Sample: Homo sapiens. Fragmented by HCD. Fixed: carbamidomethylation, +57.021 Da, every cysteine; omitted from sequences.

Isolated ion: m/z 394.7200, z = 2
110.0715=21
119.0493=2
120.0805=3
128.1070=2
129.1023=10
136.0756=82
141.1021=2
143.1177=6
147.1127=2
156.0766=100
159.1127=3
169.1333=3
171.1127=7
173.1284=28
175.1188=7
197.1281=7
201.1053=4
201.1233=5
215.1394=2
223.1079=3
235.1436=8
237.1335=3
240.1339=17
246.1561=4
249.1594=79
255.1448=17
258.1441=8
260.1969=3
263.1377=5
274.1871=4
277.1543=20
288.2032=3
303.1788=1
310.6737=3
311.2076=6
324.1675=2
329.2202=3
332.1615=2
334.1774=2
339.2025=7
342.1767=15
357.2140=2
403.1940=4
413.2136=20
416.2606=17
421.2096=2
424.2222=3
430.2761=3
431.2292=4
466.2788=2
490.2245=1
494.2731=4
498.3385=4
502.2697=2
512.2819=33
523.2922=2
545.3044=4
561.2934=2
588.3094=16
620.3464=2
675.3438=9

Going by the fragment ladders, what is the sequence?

The precursor is at m/z 394.7200, its charge is 2+, and its neutral mass is 787.425 Da.

The y ions, taken from the C-terminus, build up from water plus a proton (19.018):
y1 156.0766: +137.0588 = H
y2 255.1448: +99.0682 = V
y3 342.1767: +87.0319 = S
y4 413.2136: +71.0369 = A
y5 512.2819: +99.0683 = V
y6 675.3438: +163.0619 = Y
MH+ minus the last y ion: 113.09 = L/I

IYVASVH, calculated mass 787.423 Da, is the peptide that was matched. Caveat: nothing in these steps tells L from I.

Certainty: 99%
What each peak is: 156.08 = y1, 136.08 = imm Y, 249.16 = a2, 512.28 = y5, 110.07 = imm H, 413.21 = y4, 277.15 = b2, 240.13 = internal-VAS-H2O, 255.14 = y2, 342.18 = y3, 675.34 = y6, 258.14 = internal-VAS, 235.14 = internal-YV-CO, 171.11 = internal-VA, 143.12 = internal-VA-CO, 263.14 = internal-YV, 494.27 = y5-H2O, 237.13 = y2-H2O, 324.17 = y3-H2O, 357.21 = internal-VASV, 421.21 = internal-YVAS, 334.18 = internal-YVA